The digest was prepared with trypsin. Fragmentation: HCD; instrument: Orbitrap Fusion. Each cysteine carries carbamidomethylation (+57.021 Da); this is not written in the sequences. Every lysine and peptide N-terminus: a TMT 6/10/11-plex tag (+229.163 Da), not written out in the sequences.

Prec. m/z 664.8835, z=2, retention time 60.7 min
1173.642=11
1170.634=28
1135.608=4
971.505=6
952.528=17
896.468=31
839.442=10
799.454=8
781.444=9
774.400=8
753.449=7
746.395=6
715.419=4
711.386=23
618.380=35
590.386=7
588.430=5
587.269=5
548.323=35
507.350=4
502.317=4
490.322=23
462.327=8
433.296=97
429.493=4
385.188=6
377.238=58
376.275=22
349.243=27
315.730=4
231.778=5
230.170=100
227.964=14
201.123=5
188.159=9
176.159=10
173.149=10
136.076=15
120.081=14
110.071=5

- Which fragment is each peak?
  230.170,cleaved tag
433.296,y2
377.238,b1
548.323,y3
618.380,b3
896.468,b5
349.243,a1
490.322,b2
711.386,y4
376.275,y1
952.528,y6
136.076,imm(Y)
120.081,imm(F)
839.442,y5
781.444,b4
462.327,a2
753.449,a4
590.386,a3

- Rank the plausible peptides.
  FIQYN[Deamidated]GK
Match confidence: almost certain

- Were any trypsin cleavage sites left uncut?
  None were missed.

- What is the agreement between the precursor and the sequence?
  The mass error is -1.3 ppm, as the calculated m/z is 664.8844.